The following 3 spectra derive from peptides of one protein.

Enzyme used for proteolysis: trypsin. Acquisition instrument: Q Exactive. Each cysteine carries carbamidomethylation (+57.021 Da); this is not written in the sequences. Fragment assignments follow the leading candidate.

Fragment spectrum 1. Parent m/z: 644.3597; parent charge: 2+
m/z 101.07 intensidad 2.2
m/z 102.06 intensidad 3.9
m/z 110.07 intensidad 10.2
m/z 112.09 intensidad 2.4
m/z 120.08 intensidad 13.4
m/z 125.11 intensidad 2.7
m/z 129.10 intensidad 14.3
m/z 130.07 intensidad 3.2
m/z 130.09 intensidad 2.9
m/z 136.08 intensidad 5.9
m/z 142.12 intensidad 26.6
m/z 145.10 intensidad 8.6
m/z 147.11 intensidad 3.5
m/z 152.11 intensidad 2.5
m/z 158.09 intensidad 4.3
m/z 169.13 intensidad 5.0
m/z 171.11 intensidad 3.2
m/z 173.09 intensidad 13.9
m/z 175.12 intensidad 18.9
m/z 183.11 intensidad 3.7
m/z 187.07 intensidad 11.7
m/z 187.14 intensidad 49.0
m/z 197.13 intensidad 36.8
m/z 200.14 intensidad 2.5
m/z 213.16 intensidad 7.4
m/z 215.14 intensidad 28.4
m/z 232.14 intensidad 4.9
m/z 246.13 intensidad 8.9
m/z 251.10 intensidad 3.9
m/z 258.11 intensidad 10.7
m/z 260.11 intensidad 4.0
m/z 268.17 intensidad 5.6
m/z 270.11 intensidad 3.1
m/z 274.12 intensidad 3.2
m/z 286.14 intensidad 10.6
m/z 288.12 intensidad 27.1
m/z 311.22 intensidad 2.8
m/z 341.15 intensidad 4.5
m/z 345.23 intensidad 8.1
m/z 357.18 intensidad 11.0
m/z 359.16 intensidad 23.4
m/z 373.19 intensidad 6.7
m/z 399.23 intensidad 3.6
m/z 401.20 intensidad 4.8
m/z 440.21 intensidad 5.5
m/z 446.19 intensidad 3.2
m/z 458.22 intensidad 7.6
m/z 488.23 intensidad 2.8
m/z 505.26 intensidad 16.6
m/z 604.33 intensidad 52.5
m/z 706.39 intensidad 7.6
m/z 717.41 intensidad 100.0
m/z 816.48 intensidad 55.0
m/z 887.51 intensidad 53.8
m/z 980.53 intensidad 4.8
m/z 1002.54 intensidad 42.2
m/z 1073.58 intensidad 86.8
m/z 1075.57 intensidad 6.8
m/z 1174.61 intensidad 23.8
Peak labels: 175.12 y1+, 232.14 y2+, 345.23 y3+, 505.26 y4+, 604.33 y5+, 717.41 y6+, 816.48 y7+, 887.51 y8+, 1002.54 y9+, 1073.58 y10+, 1174.61 y11+, 215.14 b2+, 401.20 b4+, 158.09 y1-NH3+, 488.23 y4-NH3+, 197.13 b2-H2O+, 268.17 b3-H2O+, 187.14 a2+, 145.10 internal TA-CO, 171.11 internal AV, 173.09 internal TA, 187.07 internal AD, 213.16 internal VI, 246.13 internal CI-CO, 258.11 internal ADA, 260.11 internal VC, 270.11 internal TAD-H2O, 274.12 internal CI, 286.14 internal DAV, 288.12 internal TAD, 357.18 internal ADAV, 359.16 internal TADA, 373.19 internal IVC, 399.23 internal DAVI, 112.09 immonium R-NH3
Call: ITADAVIVCIGR, probability 99%

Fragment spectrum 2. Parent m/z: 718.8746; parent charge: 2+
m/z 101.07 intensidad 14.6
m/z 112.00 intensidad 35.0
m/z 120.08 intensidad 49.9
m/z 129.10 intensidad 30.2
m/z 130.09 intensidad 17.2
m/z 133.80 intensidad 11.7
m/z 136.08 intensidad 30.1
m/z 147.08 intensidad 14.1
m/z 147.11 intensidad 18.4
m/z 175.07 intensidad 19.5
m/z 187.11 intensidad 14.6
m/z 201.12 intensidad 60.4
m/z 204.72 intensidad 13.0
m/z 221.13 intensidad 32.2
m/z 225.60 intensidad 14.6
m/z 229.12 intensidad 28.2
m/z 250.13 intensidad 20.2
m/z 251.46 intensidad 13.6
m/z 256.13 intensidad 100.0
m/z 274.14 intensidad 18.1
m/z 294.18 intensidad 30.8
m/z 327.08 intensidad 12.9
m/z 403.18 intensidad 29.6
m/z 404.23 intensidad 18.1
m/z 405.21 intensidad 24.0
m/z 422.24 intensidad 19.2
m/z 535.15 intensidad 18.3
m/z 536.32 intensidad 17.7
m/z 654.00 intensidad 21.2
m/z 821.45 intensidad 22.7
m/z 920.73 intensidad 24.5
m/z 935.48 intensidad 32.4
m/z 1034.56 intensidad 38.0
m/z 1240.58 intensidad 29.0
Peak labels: 147.11 y1+, 294.18 y2+, 422.24 y3+, 821.45 y7+, 1034.56 y9+, 175.07 b2+, 274.14 b3+, 403.18 b4+, 129.10 y1-H2O+, 130.09 y1-NH3+, 405.21 y3-NH3+, 256.13 b3-H2O+, 147.08 a2+, 187.11 internal SV, 201.12 internal VE-CO, 229.12 internal VE, 101.07 immonium Q, 120.08 immonium F
Call: SSVEVNGQTLQFK, probability 99%

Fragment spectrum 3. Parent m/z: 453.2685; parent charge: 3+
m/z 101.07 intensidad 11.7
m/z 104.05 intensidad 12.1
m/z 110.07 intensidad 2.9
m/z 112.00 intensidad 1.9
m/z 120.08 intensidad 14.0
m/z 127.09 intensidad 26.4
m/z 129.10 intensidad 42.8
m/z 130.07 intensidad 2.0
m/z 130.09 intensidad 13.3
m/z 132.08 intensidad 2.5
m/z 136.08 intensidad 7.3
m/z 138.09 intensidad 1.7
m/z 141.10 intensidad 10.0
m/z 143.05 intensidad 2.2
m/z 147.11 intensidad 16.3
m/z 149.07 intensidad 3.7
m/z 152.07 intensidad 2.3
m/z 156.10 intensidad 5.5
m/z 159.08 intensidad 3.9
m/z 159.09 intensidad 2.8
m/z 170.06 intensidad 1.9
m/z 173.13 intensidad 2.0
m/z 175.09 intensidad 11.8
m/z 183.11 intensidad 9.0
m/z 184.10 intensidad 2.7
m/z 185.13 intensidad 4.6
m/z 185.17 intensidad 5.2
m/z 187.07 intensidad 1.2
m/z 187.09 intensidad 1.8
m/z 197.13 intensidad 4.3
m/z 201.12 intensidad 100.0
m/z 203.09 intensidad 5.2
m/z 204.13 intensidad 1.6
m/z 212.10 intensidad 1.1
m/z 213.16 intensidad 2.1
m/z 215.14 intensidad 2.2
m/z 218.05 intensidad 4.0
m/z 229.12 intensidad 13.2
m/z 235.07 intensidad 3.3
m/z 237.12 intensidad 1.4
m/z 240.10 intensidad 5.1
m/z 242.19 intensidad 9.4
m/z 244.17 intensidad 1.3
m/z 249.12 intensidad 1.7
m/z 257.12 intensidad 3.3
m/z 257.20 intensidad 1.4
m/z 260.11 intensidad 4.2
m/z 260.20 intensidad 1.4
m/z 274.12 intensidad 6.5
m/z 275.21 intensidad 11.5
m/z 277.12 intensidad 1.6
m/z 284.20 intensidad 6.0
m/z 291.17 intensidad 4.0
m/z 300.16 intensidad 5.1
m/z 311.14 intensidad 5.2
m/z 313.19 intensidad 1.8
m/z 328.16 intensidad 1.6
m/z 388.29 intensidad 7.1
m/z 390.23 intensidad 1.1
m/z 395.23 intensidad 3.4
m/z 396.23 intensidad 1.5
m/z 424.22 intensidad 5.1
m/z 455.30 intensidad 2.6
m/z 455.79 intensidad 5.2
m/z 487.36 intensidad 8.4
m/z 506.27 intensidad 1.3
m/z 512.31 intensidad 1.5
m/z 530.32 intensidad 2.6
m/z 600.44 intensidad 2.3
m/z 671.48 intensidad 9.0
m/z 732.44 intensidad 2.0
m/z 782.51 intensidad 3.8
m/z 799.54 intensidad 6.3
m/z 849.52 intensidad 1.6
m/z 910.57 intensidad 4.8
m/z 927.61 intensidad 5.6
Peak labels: 147.11 y1+, 275.21 y2+, 388.29 y3+, 487.36 y4+, 600.44 y5+, 671.48 y6+, 799.54 y7+, 927.61 y8+, 229.12 b2+, 300.16 b3+, 129.10 y1-H2O+, 130.09 y1-NH3+, 257.20 y2-H2O+, 782.51 y7-NH3+, 910.57 y8-NH3+, 455.79 y8-NH3++, 201.12 a2+, 175.09 internal AM-CO, 185.13 internal LA, 185.17 internal LV-CO, 203.09 internal AM, 213.16 internal LV, 242.19 internal LK, 257.12 internal QQ, 260.11 internal MQ, 284.20 internal ALV, 313.19 internal QAL, 328.16 internal QQA, 101.07 immonium Q, 104.05 immonium M
Call: DLAMQQALVLKK, probability 99%

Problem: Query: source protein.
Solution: Dihydrolipoyl dehydrogenase (lpdA, S5ZZX2, Treponema pedis).

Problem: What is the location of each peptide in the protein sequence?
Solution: SSVEVNGQTLQFK (116-128), DLAMQQALVLKK (205-216), ITADAVIVCIGR (246-257).

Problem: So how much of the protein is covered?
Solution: They cover 8% of the protein, 37 of its 453 residues.